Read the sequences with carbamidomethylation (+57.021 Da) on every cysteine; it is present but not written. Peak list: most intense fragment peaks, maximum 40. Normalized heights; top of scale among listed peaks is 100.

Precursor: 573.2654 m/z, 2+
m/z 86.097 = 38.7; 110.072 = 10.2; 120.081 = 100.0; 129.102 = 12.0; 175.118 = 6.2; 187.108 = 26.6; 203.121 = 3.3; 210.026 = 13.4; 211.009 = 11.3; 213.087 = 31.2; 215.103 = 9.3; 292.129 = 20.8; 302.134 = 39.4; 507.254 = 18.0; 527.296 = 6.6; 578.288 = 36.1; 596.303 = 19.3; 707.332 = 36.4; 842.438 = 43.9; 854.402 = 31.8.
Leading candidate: SGFFEASGTSR, probability 99%
Monoisotopic mass: 1144.5149 Da
Intensity explained: 48%
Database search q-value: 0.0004
Source protein: p-47-related protein (PP_2007, Q88LC8)
Species: Pseudomonas putida
Observed mass: 1144.516 Da
Annotated peaks:
y1 +R	175.118
y5	507.254
y6 +A	578.288
y7 +E	707.332
y8 +F	854.402
b3 +SGF	292.129
imm(F)	120.081

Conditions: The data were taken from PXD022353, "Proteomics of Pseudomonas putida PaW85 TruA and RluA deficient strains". The sample was taken from Pseudomonas putida KT2440. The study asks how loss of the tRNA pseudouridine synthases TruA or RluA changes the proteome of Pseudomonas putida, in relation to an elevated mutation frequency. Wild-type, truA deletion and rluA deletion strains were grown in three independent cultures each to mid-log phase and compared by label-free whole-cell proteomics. Conditions of this sample: strain: PaW85 (KT2440 isogenic); material: whole cells; genotype: wild type; medium: M9 glucose + casamino acids; time: mid-log phase. Digested with trypsin. The measurements were made on LTQ Orbitrap XL.